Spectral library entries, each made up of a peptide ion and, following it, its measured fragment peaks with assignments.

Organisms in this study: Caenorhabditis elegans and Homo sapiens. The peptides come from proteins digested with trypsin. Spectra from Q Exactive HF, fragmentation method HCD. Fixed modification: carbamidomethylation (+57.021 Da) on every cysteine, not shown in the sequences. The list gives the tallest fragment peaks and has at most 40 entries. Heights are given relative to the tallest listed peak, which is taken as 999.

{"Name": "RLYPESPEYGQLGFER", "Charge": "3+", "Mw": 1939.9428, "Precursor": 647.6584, "ions": [
  {"mz": 136.076, "intensity": 999, "ann": "imm(Y)"},
  {"mz": 147.113, "intensity": 333},
  {"mz": 159.092, "intensity": 165},
  {"mz": 169.097, "intensity": 147},
  {"mz": 173.128, "intensity": 140},
  {"mz": 175.119, "intensity": 513, "ann": "y_1+"},
  {"mz": 183.150, "intensity": 292},
  {"mz": 185.093, "intensity": 220, "ann": "int(SP)"},
  {"mz": 185.128, "intensity": 136},
  {"mz": 185.165, "intensity": 425},
  {"mz": 187.107, "intensity": 168},
  {"mz": 187.144, "intensity": 166},
  {"mz": 197.129, "intensity": 180},
  {"mz": 199.108, "intensity": 193, "ann": "int(PE-CO)"},
  {"mz": 199.181, "intensity": 230},
  {"mz": 201.123, "intensity": 195},
  {"mz": 211.144, "intensity": 153},
  {"mz": 213.160, "intensity": 417},
  {"mz": 215.139, "intensity": 156},
  {"mz": 226.119, "intensity": 136, "ann": "y_3++"},
  {"mz": 227.102, "intensity": 285, "ann": "int(PE)"},
  {"mz": 237.122, "intensity": 176},
  {"mz": 244.166, "intensity": 394},
  {"mz": 258.146, "intensity": 186},
  {"mz": 267.149, "intensity": 143},
  {"mz": 433.258, "intensity": 283, "ann": "b_3+"},
  {"mz": 508.251, "intensity": 527, "ann": "y_4+"},
  {"mz": 536.288, "intensity": 217},
  {"mz": 621.334, "intensity": 236, "ann": "y_5+"},
  {"mz": 659.357, "intensity": 247, "ann": "b_5+"},
  {"mz": 718.389, "intensity": 173, "ann": "a_6+"},
  {"mz": 728.372, "intensity": 250, "ann": "b_6-H2O+"},
  {"mz": 746.382, "intensity": 418, "ann": "b_6+"},
  {"mz": 806.417, "intensity": 392, "ann": "y_7+"},
  {"mz": 865.974, "intensity": 206},
  {"mz": 938.460, "intensity": 165},
  {"mz": 944.485, "intensity": 187, "ann": "a_8+"},
  {"mz": 969.482, "intensity": 324, "ann": "y_8+"},
  {"mz": 970.473, "intensity": 145},
  {"mz": 972.479, "intensity": 425, "ann": "b_8+"}
]}
Confidence: 99%